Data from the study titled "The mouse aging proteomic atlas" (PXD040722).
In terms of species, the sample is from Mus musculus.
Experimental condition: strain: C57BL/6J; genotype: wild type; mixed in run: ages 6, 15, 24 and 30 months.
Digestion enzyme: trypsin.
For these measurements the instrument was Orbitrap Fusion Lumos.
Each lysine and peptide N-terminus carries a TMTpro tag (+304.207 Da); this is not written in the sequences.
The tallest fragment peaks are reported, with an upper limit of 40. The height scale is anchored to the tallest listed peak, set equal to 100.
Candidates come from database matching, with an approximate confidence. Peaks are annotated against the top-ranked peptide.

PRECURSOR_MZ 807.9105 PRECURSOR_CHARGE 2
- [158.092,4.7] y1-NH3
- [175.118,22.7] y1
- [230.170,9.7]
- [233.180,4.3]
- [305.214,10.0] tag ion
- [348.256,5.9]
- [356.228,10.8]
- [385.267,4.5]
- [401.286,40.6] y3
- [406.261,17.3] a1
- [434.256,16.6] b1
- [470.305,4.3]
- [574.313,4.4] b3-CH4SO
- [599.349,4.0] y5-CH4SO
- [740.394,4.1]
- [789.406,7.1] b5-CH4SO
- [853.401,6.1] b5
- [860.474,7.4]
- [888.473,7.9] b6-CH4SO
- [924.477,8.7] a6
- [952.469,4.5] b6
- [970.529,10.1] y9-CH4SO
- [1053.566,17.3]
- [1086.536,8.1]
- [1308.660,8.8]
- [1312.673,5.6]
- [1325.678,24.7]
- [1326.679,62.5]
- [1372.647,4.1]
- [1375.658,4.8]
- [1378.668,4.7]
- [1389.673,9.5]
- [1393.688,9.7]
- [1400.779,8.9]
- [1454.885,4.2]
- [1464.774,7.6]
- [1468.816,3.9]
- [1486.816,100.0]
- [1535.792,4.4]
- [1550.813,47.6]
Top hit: EM[+15.9949]GNTVM[+15.9949]DIIR
ID confidence: very strong
Mods: oxidation on M2 and oxidation on M7
Molecular formula: C60[13C]7H116N16[15N]2O23S2
Backbone bonds with an ion: 5 of 10
Source protein: CD82 antigen (Cd82, P40237)
Position in protein: 116-126
Species: Mus musculus
Observed mass: 1613.806 Da
Order not fixed by the main ion series: M2-T5, M7-D8